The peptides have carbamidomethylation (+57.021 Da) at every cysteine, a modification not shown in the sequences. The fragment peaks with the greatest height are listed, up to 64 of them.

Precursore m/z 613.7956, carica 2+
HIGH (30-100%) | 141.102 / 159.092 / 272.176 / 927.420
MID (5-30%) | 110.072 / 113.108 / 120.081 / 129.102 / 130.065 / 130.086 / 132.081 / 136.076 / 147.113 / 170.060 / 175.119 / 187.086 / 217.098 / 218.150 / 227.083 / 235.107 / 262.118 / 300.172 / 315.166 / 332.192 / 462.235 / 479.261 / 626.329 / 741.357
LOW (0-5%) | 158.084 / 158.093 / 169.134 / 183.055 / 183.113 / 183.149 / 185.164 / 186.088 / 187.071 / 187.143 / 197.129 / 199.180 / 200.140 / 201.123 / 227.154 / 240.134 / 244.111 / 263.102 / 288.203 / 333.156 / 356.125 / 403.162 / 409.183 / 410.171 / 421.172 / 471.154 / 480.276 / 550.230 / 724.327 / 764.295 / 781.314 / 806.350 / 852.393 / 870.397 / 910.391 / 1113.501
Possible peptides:
- LWGEN[Deamidated]FFNAK - 0.99
Formula: C59H79N13O16 | Calculated monoisotopic mass: 1225.5768 Da | Error: -0.1 ppm | Share of listed intensity explained: 57% | Cleavages seen: 9 of 9 | Observed mass: 1225.577 Da
Assigned peaks: a2 at 272.18 | y8 at 927.42 | immonium W at 159.09 | immonium F at 120.08 | y5 at 626.33 | y3 at 332.19 | y6 at 741.36 | y4 at 479.26 | b2 at 300.17 | y1-H2O at 129.10 | y1 at 147.11 | y2 at 218.15 | y3-NH3 at 315.17 | N[Deamidated]F-CO internal at 235.11 | FN internal at 262.12 | y1-NH3 at 130.09 | y4-NH3 at 462.24 | N[Deamidated]F internal at 263.10 | y6-NH3 at 724.33 | y2-NH3 at 201.12 | FNA internal at 333.16 | y9 at 1113.50 | y7-H2O at 852.39 | y2-H2O at 200.14 | y8-NH3 at 910.39 | GE internal at 187.07 | N[Deamidated]FF internal at 410.17 | NA-CO internal at 158.09 | y7 at 870.40 | NA internal at 186.09

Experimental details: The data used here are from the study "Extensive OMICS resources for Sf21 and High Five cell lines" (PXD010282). Organisms in this study: Spodoptera frugiperda and Trichoplusia ni. Sample details: strain: Sf21; material: cells; extract: tryptic peptides, high pH reversed-phase prefractionated; method: MaxQuant Andromeda peak list, HCD FTMS. Proteins were digested with trypsin. Note that fragments of known charge are reported as if singly charged.